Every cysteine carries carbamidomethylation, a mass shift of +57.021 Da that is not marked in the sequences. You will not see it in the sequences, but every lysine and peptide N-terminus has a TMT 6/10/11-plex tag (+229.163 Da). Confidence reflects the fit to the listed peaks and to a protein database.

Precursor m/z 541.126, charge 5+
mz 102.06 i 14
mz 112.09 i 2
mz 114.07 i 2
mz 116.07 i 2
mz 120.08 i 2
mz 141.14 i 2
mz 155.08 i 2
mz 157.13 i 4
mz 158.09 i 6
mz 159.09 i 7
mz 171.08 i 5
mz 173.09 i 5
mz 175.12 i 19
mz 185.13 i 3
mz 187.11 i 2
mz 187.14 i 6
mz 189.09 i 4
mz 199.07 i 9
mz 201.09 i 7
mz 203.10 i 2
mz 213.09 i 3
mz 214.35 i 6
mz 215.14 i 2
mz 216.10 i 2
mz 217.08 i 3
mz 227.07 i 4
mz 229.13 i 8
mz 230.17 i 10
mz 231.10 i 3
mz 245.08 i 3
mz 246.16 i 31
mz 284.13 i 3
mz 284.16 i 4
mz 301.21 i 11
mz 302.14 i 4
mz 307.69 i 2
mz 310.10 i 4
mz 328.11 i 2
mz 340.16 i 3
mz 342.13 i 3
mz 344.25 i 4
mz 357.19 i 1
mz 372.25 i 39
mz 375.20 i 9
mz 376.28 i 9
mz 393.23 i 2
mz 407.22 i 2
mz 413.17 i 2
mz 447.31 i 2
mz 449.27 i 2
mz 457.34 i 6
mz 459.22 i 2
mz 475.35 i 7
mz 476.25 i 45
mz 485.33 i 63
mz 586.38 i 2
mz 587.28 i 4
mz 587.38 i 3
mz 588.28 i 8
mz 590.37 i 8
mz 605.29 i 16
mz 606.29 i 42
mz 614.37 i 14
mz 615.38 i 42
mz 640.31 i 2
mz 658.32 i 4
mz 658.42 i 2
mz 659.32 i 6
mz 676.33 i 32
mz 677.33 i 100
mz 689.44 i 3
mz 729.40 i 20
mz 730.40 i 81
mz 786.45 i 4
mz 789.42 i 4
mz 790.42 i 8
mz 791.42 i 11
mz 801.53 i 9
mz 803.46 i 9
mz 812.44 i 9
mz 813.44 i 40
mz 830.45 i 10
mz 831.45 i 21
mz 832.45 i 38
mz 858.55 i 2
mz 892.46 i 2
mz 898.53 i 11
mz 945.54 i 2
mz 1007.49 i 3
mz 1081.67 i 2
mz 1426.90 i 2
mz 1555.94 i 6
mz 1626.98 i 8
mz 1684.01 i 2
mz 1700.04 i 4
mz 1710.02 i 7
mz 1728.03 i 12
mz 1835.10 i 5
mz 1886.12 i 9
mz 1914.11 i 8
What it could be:
- VKDGPGGKEATWVVDVK: 0.90
Mods: only the fixed ones; Chemical formula: C112[13C]16H209N25[15N]4O33; Matched intensity: 13%; From protein: Sterol carrier protein 2 (SCP2, P22307); Protein positions: 463-479; Precursor neutral mass: 2700.594 Da
Matched peaks: {"E immonium": 102.06, "W immonium": 159.09, "cleaved tag": 230.17, "y1": 376.28, "y2-H2O": 457.34, "y2": 475.35, "y3": 590.37, "y4": 689.44, "b3": 801.53, "b4": 858.55, "b8": 1426.90, "b9": 1555.94, "b10": 1626.98, "a11": 1700.04, "b11-H2O": 1710.02, "b11": 1728.03, "a12": 1886.12, "b12": 1914.11}

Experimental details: The specimen is from Homo sapiens. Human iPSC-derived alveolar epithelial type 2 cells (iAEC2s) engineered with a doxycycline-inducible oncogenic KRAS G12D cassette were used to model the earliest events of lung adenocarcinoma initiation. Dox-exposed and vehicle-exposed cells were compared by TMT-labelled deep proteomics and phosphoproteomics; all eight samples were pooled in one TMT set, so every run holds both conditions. Protein digestion was performed with trypsin. The mass spectrometer used for acquisition was Q Exactive HF-X. Fragment peaks have been charge-reduced to 1+ wherever their charge could be determined.